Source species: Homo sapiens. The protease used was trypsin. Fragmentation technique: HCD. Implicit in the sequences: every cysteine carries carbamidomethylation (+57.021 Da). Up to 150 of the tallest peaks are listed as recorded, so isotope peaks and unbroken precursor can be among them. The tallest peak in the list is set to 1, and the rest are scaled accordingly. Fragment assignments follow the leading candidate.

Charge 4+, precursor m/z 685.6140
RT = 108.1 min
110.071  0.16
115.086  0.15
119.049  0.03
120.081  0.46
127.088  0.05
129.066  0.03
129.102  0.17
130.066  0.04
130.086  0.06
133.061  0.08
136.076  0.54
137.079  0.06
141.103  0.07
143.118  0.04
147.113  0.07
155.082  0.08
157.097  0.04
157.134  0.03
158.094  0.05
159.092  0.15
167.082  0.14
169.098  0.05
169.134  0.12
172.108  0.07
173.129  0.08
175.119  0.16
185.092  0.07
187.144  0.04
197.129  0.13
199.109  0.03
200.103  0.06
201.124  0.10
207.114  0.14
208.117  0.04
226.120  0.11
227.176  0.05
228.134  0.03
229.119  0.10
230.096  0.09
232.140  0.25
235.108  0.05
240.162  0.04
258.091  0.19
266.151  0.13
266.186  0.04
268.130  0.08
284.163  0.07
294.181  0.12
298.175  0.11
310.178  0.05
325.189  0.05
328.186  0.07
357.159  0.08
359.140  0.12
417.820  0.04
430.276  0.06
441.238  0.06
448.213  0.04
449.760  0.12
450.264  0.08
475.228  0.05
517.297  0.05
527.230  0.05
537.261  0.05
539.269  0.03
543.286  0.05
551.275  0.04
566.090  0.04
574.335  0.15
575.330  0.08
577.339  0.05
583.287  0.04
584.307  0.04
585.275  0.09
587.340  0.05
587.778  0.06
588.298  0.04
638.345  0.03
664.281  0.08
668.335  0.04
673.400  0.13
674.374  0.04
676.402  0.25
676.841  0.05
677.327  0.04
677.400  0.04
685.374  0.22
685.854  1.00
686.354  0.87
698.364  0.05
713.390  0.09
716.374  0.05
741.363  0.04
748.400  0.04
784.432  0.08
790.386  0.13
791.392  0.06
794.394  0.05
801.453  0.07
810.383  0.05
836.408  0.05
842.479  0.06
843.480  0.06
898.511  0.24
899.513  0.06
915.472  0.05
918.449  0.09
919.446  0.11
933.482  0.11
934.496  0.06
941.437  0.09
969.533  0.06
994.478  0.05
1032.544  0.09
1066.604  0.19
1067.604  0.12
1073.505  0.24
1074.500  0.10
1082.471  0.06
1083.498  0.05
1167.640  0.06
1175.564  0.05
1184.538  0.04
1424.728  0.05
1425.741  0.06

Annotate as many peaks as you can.
m/z 158.094: y1-NH3
m/z 169.134: a2
m/z 175.119: y1
m/z 197.129: b2
m/z 266.151: b3-H2O
m/z 284.163: b3
m/z 294.181: int(VPP)
m/z 325.189: int(PQV)
m/z 357.159: int(VPC)
m/z 359.140: int(PCT)
m/z 441.238: y8-NH3++
m/z 449.760: y8++
m/z 450.264: y8++ isotope
m/z 527.230: int(PCTPA)
m/z 574.335: y5
m/z 575.330: y11-H2O++
m/z 577.339: b6
m/z 673.400: y6
m/z 676.402: b7
m/z 677.400: b7 isotope
m/z 784.432: y7-NH3
m/z 801.453: y7
m/z 898.511: y8
m/z 899.513: y8 isotope
m/z 915.472: b9-H2O
m/z 933.482: b9
m/z 969.533: y9
m/z 1032.544: b10
m/z 1066.604: y10
m/z 1067.604: y10 isotope
m/z 1167.640: y11
m/z 1424.728: y13
m/z 1425.741: y13 isotope

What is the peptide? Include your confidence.
VPSVPPVPCVPSVPCTPAPQVGTQIR, almost certain, 99%

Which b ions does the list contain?
b2, b3, b6, b7, b9 and b10.

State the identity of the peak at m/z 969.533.
m/z 969.533 represents y9, namely the last 9 residues (APQVGTQIR), charge 1+.

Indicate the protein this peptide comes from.
Keratin, type I cuticular Ha6 (KRT36, O76013), residues 419 to 444.